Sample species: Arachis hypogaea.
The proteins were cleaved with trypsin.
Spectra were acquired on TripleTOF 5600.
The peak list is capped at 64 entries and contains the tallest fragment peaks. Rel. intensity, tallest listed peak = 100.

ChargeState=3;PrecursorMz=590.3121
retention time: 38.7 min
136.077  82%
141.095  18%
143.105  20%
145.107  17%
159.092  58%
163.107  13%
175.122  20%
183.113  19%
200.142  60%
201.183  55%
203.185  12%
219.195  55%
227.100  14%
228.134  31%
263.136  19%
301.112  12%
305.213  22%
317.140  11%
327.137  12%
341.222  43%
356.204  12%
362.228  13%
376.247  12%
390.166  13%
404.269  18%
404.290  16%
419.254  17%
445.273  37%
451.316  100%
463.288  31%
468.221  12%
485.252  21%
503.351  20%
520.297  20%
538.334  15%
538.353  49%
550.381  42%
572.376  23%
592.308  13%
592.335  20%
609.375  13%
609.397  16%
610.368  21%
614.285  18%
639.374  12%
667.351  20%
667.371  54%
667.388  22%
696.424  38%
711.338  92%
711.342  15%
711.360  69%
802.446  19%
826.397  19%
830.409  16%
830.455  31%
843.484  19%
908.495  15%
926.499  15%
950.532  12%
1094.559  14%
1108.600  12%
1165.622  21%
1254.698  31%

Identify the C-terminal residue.
Arginine (R).

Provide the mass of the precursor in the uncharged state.
Result 1767.914 Da; calc: (m/z − 1.00728) × 3.

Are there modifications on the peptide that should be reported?
Yes, the peptide has an iTRAQ 8-plex tag on the N-terminus.

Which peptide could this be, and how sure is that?
(+304.21)-GTFGYLDPEYFR
Chance of being right: 99%

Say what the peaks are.
136.08 imm Y | 667.37 b4 | 445.27 b2-H2O | 463.29 b2 | 305.21 intact tag | 485.25 y3 | 592.34 b3-H2O | 175.12 y1 | 614.29 y4 | 711.34 y5 | 362.23 b1 | 468.22 y3-NH3 | 639.37 a4